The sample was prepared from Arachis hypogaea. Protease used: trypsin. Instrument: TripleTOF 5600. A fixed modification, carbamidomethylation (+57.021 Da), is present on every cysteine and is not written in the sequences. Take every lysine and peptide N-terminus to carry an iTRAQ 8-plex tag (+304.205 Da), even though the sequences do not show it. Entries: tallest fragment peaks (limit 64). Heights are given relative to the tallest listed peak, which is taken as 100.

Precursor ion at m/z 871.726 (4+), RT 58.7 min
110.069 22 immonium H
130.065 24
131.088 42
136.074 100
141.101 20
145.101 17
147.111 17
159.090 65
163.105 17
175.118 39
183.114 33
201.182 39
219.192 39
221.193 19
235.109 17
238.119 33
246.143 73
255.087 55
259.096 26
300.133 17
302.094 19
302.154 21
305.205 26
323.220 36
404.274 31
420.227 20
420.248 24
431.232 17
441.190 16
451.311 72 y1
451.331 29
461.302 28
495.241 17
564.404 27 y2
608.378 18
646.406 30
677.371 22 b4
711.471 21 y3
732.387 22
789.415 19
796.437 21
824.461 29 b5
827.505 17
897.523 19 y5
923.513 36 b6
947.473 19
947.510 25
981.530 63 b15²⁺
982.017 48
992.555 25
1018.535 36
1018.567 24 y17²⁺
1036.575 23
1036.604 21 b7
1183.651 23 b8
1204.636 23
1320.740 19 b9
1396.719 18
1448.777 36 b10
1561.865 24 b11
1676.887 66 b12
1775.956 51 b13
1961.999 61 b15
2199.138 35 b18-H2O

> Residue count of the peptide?
Peptide length = 27 residues.

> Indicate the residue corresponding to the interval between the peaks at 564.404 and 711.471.
A difference of 147.067 is observed; it matches phenylalanine (F), residue mass 147.068.

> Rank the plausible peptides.
DLSGFVLFHQLDVADPASVASLADFIK
Confidence: 99%

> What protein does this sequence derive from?
(+)-neomenthol dehydrogenase (Ahy_A02g009446, A0A445EH43), residues 296 to 322.